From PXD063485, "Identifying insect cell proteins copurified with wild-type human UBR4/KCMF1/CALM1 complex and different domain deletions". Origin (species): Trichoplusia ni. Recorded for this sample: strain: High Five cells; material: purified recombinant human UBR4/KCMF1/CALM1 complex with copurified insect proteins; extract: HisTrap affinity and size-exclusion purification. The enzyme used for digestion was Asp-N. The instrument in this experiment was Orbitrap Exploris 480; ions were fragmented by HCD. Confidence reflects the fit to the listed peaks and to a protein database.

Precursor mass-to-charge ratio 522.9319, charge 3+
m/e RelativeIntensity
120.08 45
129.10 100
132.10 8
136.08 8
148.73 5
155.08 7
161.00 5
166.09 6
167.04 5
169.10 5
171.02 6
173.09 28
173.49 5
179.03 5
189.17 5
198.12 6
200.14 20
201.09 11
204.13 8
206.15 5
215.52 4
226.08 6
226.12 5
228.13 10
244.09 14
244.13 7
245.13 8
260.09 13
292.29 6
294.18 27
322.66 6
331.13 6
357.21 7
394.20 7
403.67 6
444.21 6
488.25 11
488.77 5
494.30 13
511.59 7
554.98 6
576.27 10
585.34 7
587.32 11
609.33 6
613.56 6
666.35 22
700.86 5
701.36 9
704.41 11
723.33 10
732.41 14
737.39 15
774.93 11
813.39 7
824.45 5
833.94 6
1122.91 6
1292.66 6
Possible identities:
#1 DKLMVNEAGDSLKF | 0.99
Modified residues: none; Precursor error: -1.3 ppm; Explained intensity: 36%; Backbone bonds with an ion: 12 of 13; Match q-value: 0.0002; Source protein: Brain tumor protein-like (LOC113508404, A0A7E5X1Z5); Residues the ladder does not order: D1-K2
Matched peaks: immonium F (120.08), y1 (166.09), y3++ (204.13), b2-H2O (226.12), internal AGD (244.09), b2 (244.13), internal GDS (260.09), y2 (294.18), internal AGDS (331.13), b3 (357.21), b4 (488.25), y4 (494.30), b5 (587.32), y5 (609.33), y6 (666.35), b6 (701.36), y7 (737.39), b7-NH3 (813.39)